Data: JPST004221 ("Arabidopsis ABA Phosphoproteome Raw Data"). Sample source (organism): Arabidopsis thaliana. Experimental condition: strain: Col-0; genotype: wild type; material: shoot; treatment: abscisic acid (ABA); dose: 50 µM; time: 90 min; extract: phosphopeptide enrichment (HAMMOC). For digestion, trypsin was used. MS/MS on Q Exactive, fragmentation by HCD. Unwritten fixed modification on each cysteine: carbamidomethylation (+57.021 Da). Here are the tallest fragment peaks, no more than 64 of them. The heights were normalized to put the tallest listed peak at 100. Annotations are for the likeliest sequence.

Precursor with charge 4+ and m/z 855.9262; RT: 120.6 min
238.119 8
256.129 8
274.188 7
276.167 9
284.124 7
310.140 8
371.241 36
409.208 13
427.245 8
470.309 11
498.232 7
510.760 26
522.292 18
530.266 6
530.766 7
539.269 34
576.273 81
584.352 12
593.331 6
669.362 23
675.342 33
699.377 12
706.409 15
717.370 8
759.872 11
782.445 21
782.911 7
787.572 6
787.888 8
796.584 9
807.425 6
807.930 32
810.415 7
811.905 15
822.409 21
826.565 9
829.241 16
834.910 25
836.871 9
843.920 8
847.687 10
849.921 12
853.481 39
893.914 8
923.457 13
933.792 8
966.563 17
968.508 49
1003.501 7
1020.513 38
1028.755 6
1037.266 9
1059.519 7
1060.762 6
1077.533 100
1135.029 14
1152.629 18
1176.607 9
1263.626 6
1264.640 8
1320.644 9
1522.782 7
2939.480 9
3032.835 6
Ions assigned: int(GPT-H2O) 238.12, int(GPT) 256.13, y_2 276.17, int(ADP) 284.12, int(PPD) 310.14, int(PPDV) 409.21, y_9^2+ 510.76, int(PPDVL) 522.29, y_10-H2O^2+ 530.27, y_10-H2O^2+ isotope 530.77, y_10^2+ 539.27, y_5 576.27, b_6 593.33, int(PPDVLF) 669.36, y_6 675.34, b_7 706.41, y_16-H3PO4^2+ 787.89, y_7 822.41, y_16^2+ 836.87, b_8 853.48, y_8 923.46, b_9 966.56, y_9 1020.51, y_10-H2O 1059.52, y_10 1077.53, y_22^2+ 1135.03, b_11 1152.63, y_11 1176.61, y_12 1263.63, b_15 1522.78
Call: ALPPDVLFIADPEGSLLGT[Phospho]GNSVGPTFVGNETR
Conf.: probable, 85%
Could also be: ALPPDVLFIADPEGSLLGTGNS[Phospho]VGPTFVGNETR (outside chance, 10%)
Same sequence; the site is what is uncertain.
Modified residues: phosphorylation on T19
Elemental formula: C149H235N38O52P
Calculated monoisotopic mass: 3419.6650 Da
Cleavages seen: 16 of 32
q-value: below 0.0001
Measured neutral mass: 3419.676 Da
Order not fixed by the main ion series: A1-V6, A10-D11, P12-S15, G18-N21, G29-E31, T32-R33